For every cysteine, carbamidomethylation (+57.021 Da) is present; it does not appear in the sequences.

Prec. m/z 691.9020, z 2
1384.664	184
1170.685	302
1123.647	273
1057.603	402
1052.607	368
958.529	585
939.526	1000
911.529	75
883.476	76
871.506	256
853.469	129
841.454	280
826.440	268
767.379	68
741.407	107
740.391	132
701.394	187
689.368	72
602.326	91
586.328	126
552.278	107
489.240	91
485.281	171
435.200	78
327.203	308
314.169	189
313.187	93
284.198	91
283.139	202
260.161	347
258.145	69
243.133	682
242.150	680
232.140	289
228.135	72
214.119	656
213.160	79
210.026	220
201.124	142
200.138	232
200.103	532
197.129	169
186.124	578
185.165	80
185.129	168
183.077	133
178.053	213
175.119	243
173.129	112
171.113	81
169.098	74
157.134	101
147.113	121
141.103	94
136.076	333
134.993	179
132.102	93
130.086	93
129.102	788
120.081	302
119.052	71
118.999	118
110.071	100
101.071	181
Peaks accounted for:
101.07: imm. Q
132.10: y1
200.14: b2
242.15: y2-H2O
243.13: y2-NH3
258.15: internal TVG
260.16: y2
283.14: internal PGQ
284.20: internal GLL
313.19: y3-H2O
314.17: y3-NH3
552.28: b6-NH3
826.44: b9
911.53: a10
939.53: b10
1052.61: b11
1123.65: b12
Proposed sequence: KAPGQSTVGLLAQL
Est. probability: 90%
Not ruled out: none found
Mods: none
Formula: C61H107N17O19
Theoretical neutral mass: 1381.7929 Da
Share of listed intensity explained: 34%
Cleavages seen: 6 of 13
Protein: Mitochondrial phosphate carrier protein (MIR1, P23641)
Species: Saccharomyces cerevisiae
Neutral mass: 1381.789 Da
Specificity: one end was not made by the enzyme
Residues the ladder does not order: K1-A2, P3-G9

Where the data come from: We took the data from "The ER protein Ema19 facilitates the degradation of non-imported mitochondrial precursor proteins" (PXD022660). The study's record names Chlamydomonas reinhardtii and Saccharomyces cerevisiae. Sample conditions: material: cell lysate; medium: full medium with 2% glucose; extract: GFP-Trap co-immunoprecipitation, on-bead tryptic digest. Proteolytic enzyme: trypsin. Measurements were performed with Q Exactive HF as the instrument. Fragment peaks have been charge-reduced to 1+ wherever their charge could be determined.